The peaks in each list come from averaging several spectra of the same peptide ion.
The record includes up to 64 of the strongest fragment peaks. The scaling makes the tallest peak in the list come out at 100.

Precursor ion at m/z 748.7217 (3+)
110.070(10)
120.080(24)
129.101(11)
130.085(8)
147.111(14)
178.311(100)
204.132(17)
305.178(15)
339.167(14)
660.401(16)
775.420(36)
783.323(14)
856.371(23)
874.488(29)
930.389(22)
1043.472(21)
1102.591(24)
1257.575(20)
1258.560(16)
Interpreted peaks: y(7)+ 775.42 | y(8)+ 874.49 | y(10)+ 1102.59 | imm(F) 120.08 | b(9)+ 930.39 | b(10)+ 1043.47 | b(12)+ 1257.58 | y(2)+ 204.13 | b(12)+ isotope 1258.56 | y(6)+ 660.40 | y(3)+ 305.18 | y(1)+ 147.11 | b(8)+ 783.32 | y(1)-H2O+ 129.10 | imm(H) 110.07 | y(1)-NH3+ 130.09
Top hit: SGGTDN[Deamidated]HLFLVDLVDKNLTGK (secure)
PTMs: deamidation on N6; Monoisotopic mass: 2243.1434 Da; Explained intensity: 68%; Cleavages seen: 11 of 20; Protein: Serine hydroxymethyltransferase (glyA, P0A825)

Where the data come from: The specimen is from Escherichia coli. Precursor fragmentation: HCD.